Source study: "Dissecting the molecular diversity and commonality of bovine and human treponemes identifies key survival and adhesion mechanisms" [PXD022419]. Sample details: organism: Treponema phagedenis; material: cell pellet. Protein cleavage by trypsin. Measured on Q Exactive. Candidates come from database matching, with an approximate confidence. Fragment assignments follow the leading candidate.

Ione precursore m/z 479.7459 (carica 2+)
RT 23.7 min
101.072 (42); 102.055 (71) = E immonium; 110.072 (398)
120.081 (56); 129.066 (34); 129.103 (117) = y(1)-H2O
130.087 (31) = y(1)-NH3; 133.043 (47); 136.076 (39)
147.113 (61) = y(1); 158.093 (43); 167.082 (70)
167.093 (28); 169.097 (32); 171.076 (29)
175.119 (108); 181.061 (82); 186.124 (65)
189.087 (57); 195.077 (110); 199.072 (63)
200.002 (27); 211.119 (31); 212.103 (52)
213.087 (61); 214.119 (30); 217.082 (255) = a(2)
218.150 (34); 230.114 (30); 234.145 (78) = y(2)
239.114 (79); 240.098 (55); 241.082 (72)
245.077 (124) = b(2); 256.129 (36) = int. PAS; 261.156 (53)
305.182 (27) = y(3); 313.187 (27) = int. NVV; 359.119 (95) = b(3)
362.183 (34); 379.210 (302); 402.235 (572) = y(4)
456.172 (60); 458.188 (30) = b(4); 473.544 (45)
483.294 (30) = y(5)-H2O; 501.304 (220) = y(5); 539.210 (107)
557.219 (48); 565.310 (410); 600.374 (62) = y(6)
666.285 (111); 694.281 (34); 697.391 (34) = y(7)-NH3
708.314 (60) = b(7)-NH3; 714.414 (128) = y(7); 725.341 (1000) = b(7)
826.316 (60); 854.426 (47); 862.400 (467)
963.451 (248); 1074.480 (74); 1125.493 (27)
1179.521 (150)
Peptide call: DENVVPASK
Est. probability: 99%
Mods: none
Precursor mass error: +0.5 ppm
Cleavages seen: 7 of 8
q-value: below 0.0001